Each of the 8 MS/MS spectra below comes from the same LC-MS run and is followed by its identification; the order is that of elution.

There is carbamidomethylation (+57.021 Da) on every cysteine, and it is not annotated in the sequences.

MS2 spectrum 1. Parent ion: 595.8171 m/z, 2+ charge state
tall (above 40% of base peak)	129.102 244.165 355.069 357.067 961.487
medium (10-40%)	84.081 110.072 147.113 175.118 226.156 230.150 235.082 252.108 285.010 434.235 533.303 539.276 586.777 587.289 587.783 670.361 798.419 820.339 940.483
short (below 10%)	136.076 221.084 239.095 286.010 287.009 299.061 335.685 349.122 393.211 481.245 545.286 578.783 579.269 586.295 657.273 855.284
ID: TKYQHVTGTR, high, 99%
Calculated mass: 1189.6204 Da
Labelled peaks: 84.081 [imm. K-NH3], 110.072 [imm. H], 136.076 [imm. Y], 175.118 [y1], 230.150 [b2], 335.685 [y6 2+], 393.211 [b3], 434.235 [y4], 481.245 [y8 2+], 533.303 [y5], 545.286 [y9 2+], 670.361 [y6], 798.419 [y7], 961.487 [y8]

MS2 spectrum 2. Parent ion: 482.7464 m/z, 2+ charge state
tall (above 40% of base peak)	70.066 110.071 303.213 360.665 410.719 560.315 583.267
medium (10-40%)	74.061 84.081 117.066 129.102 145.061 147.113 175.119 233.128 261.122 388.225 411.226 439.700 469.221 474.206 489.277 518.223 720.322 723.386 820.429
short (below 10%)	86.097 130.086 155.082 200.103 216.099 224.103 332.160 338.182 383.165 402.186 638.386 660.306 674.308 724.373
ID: GSPYAADKR, high, 99%
Calculated mass: 963.4774 Da
Labelled peaks: 70.066 [imm. P], 84.081 [imm. K-NH3], 117.066 [a2], 145.061 [b2], 175.119 [y1], 224.103 [b3-H2O], 233.128 [internal-PY-CO], 261.122 [internal-PY], 303.213 [y2], 332.160 [internal-PYA], 410.719 [y7 2+], 489.277 [y4], 518.223 [internal-PYAAD], 560.315 [y5], 820.429 [y7]
Likely also present: SGTHNMYR/2 at m/z 483.22, with 338.182 [y2], 383.165 [b4], 469.221 [y3], 583.267 [y4], 720.322 [y5]

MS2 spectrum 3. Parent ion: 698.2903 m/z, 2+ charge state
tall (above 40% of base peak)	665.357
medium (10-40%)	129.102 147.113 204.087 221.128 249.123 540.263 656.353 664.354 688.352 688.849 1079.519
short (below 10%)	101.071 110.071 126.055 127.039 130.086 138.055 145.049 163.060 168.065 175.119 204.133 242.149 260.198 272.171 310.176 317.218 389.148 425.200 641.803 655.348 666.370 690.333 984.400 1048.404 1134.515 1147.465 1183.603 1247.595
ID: TFVEM(+15.99)DSHEER, fairly high, 90%
Calculated mass: 1394.5772 Da
Labelled peaks: 110.071 [imm. H], 175.119 [y1], 221.128 [a2], 249.123 [b2], 984.400 [y8-CH4SO], 1048.404 [y8], 1147.465 [y9]

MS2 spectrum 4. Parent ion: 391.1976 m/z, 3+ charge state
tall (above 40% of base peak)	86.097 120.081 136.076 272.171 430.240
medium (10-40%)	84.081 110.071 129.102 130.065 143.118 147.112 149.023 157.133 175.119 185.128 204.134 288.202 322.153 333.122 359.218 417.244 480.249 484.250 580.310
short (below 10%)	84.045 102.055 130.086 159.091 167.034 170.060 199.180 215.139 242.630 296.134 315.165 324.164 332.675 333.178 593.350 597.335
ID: WKDYVFEGK, high, 99%
Calculated mass: 1170.5710 Da
Labelled peaks: 84.045 [imm. E-H2O], 84.081 [imm. K-NH3], 102.055 [imm. E], 120.081 [imm. F], 129.102 [y1-H2O], 130.086 [y1-NH3], 136.076 [imm. Y], 147.112 [y1], 159.091 [imm. W], 204.134 [y2], 315.165 [y3-H2O], 333.178 [y3], 480.249 [y4], 484.250 [y8-H2O 2+]

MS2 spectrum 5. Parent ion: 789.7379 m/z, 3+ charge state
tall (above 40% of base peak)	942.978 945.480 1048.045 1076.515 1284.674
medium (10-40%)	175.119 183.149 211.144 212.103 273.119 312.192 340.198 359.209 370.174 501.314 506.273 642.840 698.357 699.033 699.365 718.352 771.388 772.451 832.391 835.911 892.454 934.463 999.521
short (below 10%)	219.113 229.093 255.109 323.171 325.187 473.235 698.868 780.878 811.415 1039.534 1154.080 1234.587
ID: ASNPITIEEQPNKPTMDLGGVR, fairly high, 90%
Calculated mass: 2366.1900 Da
Labelled peaks: 175.119 [y1], 183.149 [internal-PI-CO], 211.144 [internal-PI], 212.103 [internal-NP], 255.109 [b3-H2O], 273.119 [b3], 312.192 [internal-PIT], 325.187 [internal-NPI], 340.198 [internal-PNK], 370.174 [b4], 501.314 [y5], 642.840 [y12 2+], 698.357 [y13-NH3 2+], 699.033 [y19 3+], 699.365 [y19 3+ isotope], 771.388 [y14 2+], 835.911 [y15 2+], 892.454 [y16 2+], 934.463 [y17-NH3 2+], 942.978 [y17 2+], 945.480 [y9], 999.521 [y18 2+], 1039.534 [y19-NH3 2+], 1048.045 [y19 2+], 1284.674 [y12]

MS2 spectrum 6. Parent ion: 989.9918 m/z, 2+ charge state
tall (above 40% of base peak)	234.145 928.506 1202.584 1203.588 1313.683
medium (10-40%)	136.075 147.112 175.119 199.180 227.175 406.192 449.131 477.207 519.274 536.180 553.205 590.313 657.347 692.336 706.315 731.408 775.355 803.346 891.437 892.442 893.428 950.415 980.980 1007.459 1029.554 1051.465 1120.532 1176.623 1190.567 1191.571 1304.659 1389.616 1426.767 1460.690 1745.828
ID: SGYNMIHFTPIQAIGDSK, high, 99%
Calculated mass: 1977.9618 Da
Labelled peaks: 136.075 [imm. Y], 147.112 [y1], 234.145 [y2], 406.192 [y4], 519.274 [y5], 536.180 [b5-NH3], 553.205 [b5], 590.313 [y6], 657.347 [y12 2+], 775.355 [a7], 803.346 [b7], 928.506 [y9], 950.415 [b8], 980.980 [precursor-H2O 2+], 1029.554 [y10], 1051.465 [b9], 1176.623 [y11], 1313.683 [y12], 1426.767 [y13], 1460.690 [b13], 1745.828 [b16]

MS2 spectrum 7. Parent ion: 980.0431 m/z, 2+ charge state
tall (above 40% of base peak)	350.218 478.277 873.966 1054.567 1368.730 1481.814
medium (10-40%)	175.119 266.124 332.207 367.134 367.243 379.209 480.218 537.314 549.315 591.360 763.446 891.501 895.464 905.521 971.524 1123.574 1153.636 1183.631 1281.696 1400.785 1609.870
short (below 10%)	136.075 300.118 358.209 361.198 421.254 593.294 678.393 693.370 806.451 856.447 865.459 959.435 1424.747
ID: LVHQISQVYQTIQFVR, high, 99%
Calculated mass: 1958.0738 Da
Labelled peaks: 136.075 [imm. Y], 175.119 [y1], 266.124 [internal-HQ], 332.207 [b3-H2O], 350.218 [b3], 379.209 [internal-HQI], 421.254 [y3], 478.277 [b4], 549.315 [y4], 591.360 [b5], 678.393 [b6], 763.446 [y6], 806.451 [b7], 865.459 [y14-NH3 2+], 873.966 [y14 2+], 891.501 [y7], 905.521 [b8], 971.524 [precursor-NH3 2+], 1054.567 [y8], 1153.636 [y9], 1281.696 [y10], 1368.730 [y11], 1481.814 [y12], 1609.870 [y13]

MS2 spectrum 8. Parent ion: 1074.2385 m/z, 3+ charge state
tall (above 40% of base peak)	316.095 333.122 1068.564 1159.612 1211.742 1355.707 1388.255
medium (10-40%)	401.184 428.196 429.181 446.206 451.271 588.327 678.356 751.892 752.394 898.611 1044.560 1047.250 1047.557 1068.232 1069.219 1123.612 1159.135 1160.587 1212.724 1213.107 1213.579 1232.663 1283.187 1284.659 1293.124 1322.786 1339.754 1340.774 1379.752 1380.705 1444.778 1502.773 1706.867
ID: QGM(+15.99)LPLTFANASDYDKIQPTDKINILGLK, fairly high, 90%
Calculated mass: 3219.6850 Da
Labelled peaks: 316.095 [b3-NH3], 333.122 [b3], 428.196 [b4-H2O], 429.181 [b4-NH3], 446.206 [b4], 898.611 [y8], 1068.232 [precursor-H2O 3+], 1068.564 [precursor-NH3 3+], 1123.612 [y20 2+], 1159.135 [y21 2+], 1160.587 [b11], 1211.742 [y11], 1232.663 [y22 2+], 1283.187 [y23 2+], 1322.786 [y12-NH3], 1379.752 [y25-NH3 2+], 1388.255 [y25 2+], 1444.778 [y26 2+]
Likely also present: ATISNM(+15.99)CPEYGATVGFFPVDQQSLHYLR/3 at m/z 1073.18, with 451.271 [y3], 588.327 [y4], 1044.560 [y8], 1355.707 [y11], 1502.773 [y12], 1706.867 [y14]

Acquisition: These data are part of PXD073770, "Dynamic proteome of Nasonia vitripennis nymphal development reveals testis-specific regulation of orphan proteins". organism=Nasonia vitripennis. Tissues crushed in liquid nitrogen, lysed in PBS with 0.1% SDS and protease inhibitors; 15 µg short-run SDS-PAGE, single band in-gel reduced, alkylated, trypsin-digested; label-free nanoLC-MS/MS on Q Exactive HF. Protease: trypsin. The mass spectrometer used for acquisition was Q Exactive HF.